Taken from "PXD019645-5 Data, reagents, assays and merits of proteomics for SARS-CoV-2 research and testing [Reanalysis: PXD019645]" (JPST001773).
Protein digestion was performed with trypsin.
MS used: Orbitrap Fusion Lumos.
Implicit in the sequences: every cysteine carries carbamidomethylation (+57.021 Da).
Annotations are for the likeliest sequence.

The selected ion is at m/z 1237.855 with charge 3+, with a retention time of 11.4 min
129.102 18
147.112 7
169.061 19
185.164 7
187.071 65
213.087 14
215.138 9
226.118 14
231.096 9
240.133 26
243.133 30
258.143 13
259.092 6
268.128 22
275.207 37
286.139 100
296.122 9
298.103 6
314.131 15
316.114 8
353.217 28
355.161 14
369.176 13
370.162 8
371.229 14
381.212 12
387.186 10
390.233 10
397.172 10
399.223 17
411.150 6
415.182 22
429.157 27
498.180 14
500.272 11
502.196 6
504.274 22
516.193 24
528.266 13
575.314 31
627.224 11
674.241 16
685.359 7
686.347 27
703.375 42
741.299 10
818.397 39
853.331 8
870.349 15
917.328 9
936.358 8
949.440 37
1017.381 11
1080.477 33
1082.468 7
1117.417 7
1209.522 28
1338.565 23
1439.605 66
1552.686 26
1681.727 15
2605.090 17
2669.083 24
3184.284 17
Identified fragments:
m/z 147.112: y1
m/z 275.207: y2
m/z 390.233: y3
m/z 504.274: y4
m/z 575.314: y5
m/z 703.375: y6
m/z 818.397: y7
m/z 949.440: y8
m/z 1080.477: y9
m/z 1209.522: y10
m/z 1338.565: y11
m/z 1439.605: y12
m/z 1552.686: y13
m/z 1681.727: y14
m/z 2669.083: y23
m/z 3184.284: y28
m/z 187.071: b2
m/z 286.139: b3
m/z 399.223: b4
m/z 528.266: b5
m/z 129.102: y1-H2O
m/z 685.359: y6-H2O
m/z 686.347: y6-NH3
m/z 2605.090: y23-CH4SO
m/z 169.061: b2-H2O
m/z 268.128: b3-H2O
m/z 381.212: b4-H2O
m/z 258.143: a3
m/z 371.229: a4
m/z 500.272: a5
m/z 213.087: int. TE-H2O
m/z 215.138: int. IT
m/z 226.118: int. PQ
m/z 231.096: int. TE
m/z 243.133: int. IE
m/z 259.092: int. EE
m/z 355.161: int. PQE
m/z 502.196: int. PQEM[Oxidation]
m/z 516.193: int. P[Oxidation]DTDA
m/z 674.241: int. PQEM[Oxidation]GD
Interpretation: EGVIEP[Oxidation]DTDAPQEM[Oxidation]GDENAEITEEMMDQANDKK
Confidence: 0.80
Lower-ranked matches: EGVIEPDTDAP[Oxidation]QEM[Oxidation]GDENAEITEEMMDQANDKK, 0.20
These differ only in where the modification sits.